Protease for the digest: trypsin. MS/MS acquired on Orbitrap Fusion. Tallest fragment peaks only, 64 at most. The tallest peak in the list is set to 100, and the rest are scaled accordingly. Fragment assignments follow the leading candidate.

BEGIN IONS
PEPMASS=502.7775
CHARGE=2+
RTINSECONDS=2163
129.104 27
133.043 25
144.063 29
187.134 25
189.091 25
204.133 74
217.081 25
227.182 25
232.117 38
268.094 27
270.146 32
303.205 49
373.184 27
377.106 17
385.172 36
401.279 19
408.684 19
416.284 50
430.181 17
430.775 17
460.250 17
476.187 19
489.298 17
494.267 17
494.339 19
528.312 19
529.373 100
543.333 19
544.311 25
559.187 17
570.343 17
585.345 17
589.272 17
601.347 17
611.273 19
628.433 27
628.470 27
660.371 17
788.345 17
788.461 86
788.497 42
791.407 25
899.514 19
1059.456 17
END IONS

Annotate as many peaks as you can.
204.133: y2 +GK; 303.205: y3 +V; 416.284: y4 +L; 529.373: y5 +L; 628.433: y6 +V; 788.461: y7 +C(cam); 217.081: b2 +DT; 377.106: b3 +C(cam); 476.187: b4 +V; 589.272: b5 +L; 494.267: precursor-17^2+; 133.043: imm. C(cam)

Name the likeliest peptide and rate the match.
DTC(cam)VLLVGK
Confidence in the match: 99%

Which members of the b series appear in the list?
b2, b3, b4 and b5.

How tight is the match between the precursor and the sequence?
Calc. m/z 502.7759, error +3.2 ppm.

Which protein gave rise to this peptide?
PINLYP isoform 3 (PINLYP, A0A6D2W8T4, Pan troglodytes), residues 75 to 83 (shared; other genes: 1).

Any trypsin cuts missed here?
No missed sites.